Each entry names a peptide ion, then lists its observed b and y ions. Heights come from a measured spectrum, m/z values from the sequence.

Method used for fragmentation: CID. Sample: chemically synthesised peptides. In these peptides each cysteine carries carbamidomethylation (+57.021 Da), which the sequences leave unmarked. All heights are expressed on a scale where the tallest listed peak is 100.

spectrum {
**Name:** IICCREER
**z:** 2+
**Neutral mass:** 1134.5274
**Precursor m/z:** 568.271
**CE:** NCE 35
m/z	Height	Annotation
175.119	30	y1
227.175	8	b2
304.162	35	y2
375.172	11	y5++
387.206	5	b3
416.694	4	b6++
433.204	11	y3
455.187	18	y6++
481.215	13	b7++
511.729	16	y7++
547.237	23	b4
589.305	1	y4
703.338	19	b5
749.336	3	y5
832.380	40	b6
909.367	10	y6
961.423	100	b7
1022.451	4	y7
}

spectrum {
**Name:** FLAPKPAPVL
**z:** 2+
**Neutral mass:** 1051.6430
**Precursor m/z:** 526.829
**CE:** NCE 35
m/z	Height	Annotation
231.170	1	y2
261.160	72	b2
279.176	1	b5++
327.702	1	b6++
328.223	9	y3
332.197	50	b3
361.234	3	y7++
363.221	1	b7++
396.753	25	y8++
399.260	1	y4
411.747	31	b8++
429.250	1	b4
453.295	1	y9++
461.281	78	b9++
496.313	3	y5
557.345	1	b5
624.408	1	y6
654.397	1	b6
721.461	100	y7
725.434	12	b7
792.498	92	y8
822.487	1	b8
905.582	1	y9
921.556	20	b9
}

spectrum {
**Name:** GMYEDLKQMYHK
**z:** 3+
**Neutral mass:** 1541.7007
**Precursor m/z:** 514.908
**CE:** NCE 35
m/z	Height	Annotation
147.113	1	y1
189.069	3	b2
284.172	2	y2
289.641	1	y4++
352.133	1	b3
353.671	1	y5++
417.718	1	y6++
419.194	1	b7++
447.235	1	y3
474.260	3	y7++
481.175	1	b4
483.223	1	b8++
531.774	3	y8++
548.744	1	b9++
578.276	1	y4
596.202	10	b5
596.295	10	y9++
630.275	1	b10++
677.827	100	y10++
698.805	2	b11++
706.334	1	y5
709.286	1	b6
743.347	1	y11++
834.429	1	y6
837.381	1	b7
947.513	1	y7
965.440	1	b8
1062.540	1	y8
1096.480	1	b9
1259.543	1	b10
}

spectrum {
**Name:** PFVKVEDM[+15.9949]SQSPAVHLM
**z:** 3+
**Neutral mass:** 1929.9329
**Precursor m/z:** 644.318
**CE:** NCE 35
m/z	Height	Annotation
245.128	14	b2
250.138	1	y4++
263.142	8	y2
286.184	4	b5++
334.183	10	y6++
344.197	13	b3
350.705	3	b6++
377.699	7	y7++
400.201	20	y3
408.219	7	b7++
472.292	24	b4
481.736	12	b8++
485.245	17	y9++
499.270	10	y4
525.252	19	b9++
558.762	17	y10++
570.307	31	y5
571.360	32	b5
589.282	40	b10++
616.276	100	y11++
632.798	56	b11++
667.360	55	y6
680.797	6	y12++
681.324	5	b12++
700.403	11	b6
730.331	32	y13++
754.392	45	y7
766.377	10	b14++
794.379	11	y14++
815.430	20	b7
834.906	19	b15++
843.913	61	y15++
882.450	9	y8
891.448	11	b16++
917.447	16	y16++
962.465	8	b8
969.482	9	y9
1049.497	2	b9
1116.518	5	y10
1177.556	4	b10
1264.588	3	b11
}

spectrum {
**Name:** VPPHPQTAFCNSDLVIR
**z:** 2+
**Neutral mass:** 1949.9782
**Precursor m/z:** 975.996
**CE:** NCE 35
m/z	Height	Annotation
288.203	1	y2
294.181	1	b3
387.271	1	y3
431.240	8	b4
488.256	1	b9++
488.748	1	y8++
500.355	10	y4
528.293	1	b5
562.282	1	y9++
568.271	1	b10++
615.382	1	y5
648.324	1	y11++
656.352	1	b6
702.414	1	y6
712.354	1	y12++
726.322	1	b13++
757.399	1	b7
760.880	19	y13++
782.864	1	b14++
816.457	2	y7
828.436	2	b8
829.409	14	y14++
832.398	1	b15++
877.936	40	y15++
888.941	2	b16++
926.462	100	y16++
1123.556	7	y9
1135.535	1	b10
1194.594	4	y10
1249.578	1	b11
1295.641	5	y11
1336.610	1	b12
1423.700	2	y12
1451.637	8	b13
1520.753	51	y13
1564.721	1	b14
1657.812	14	y14
1663.790	1	b15
1754.864	14	y15
1776.874	1	b16
}

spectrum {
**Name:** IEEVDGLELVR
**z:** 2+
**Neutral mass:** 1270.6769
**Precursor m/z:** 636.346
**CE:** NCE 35
m/z	Height	Annotation
243.134	31	b2
274.187	10	y2
315.203	1	y5++
372.177	25	b3
387.271	18	y3
401.227	1	y7++
450.761	1	y8++
471.245	24	b4
515.282	6	y9++
516.314	35	y4
579.804	6	y10++
586.272	30	b5
629.398	8	y5
643.293	1	b6
686.420	50	y6
756.377	18	b7
801.446	87	y7
885.420	13	b8
900.515	43	y8
998.504	12	b9
1029.557	100	y9
1097.573	18	b10
1158.600	4	y10
}

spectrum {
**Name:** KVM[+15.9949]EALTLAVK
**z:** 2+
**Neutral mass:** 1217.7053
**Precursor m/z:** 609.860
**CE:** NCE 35
m/z	Height	Annotation
228.171	21	b2
246.181	30	y2
266.179	4	y5++
288.147	1	b5++
317.218	21	y3
358.239	6	y7++
375.206	6	b3
395.212	8	b7++
430.302	25	y4
451.754	13	b8++
487.273	25	b9++
496.278	18	y9++
504.249	16	b4
531.350	35	y5
536.807	17	b10++
545.812	54	y10++
575.286	16	b5
644.434	36	y6
688.370	18	b6
715.471	57	y7
789.417	30	b7
844.514	69	y8
902.502	42	b8
973.539	95	b9
991.549	100	y9
1072.607	67	b10
1090.618	85	y10
}

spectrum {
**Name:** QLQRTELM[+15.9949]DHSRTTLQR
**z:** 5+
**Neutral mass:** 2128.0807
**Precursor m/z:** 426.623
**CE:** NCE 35
m/z	Height	Annotation
152.092	1	y2++
175.119	5	y1
208.634	1	y3++
242.150	5	b2
258.824	1	y6+++
259.158	1	y4++
263.658	2	b4++
303.178	14	y2
309.682	1	y5++
314.182	2	b5++
333.521	38	y8+++
370.208	23	b3
378.704	4	b6++
387.733	8	y6++
416.262	49	y3
420.875	24	y10+++
423.540	1	b10+++
431.249	36	y7++
452.551	9	b11+++
458.570	100	y11+++
499.778	25	y8++
501.584	27	y12+++
504.584	2	b12+++
508.763	7	b8++
517.309	8	y4
526.310	7	b4
557.292	33	y9++
566.277	9	b9++
587.300	1	y14+++
609.644	2	b15+++
618.357	3	y5
627.357	1	b5
629.987	2	y15+++
630.809	2	y10++
652.330	1	b16+++
667.681	1	y16+++
678.322	1	b11++
751.873	1	y12++
756.373	1	b12++
756.400	1	b6
774.458	1	y6
857.420	1	b14++
869.484	1	b7
880.447	1	y14++
}

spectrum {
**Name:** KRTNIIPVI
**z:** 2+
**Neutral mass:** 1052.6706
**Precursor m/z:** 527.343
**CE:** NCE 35
m/z	Height	Annotation
231.170	1	y2
285.203	1	b2
307.193	1	b5++
328.223	46	y3
363.735	3	b6++
386.251	1	b3
412.261	7	b7++
441.307	4	y4
461.795	59	b8++
500.294	1	b4
554.391	1	y5
613.378	5	b5
668.434	1	y6
726.462	100	b6
769.482	1	y7
823.515	1	b7
922.583	2	b8
925.583	1	y8
}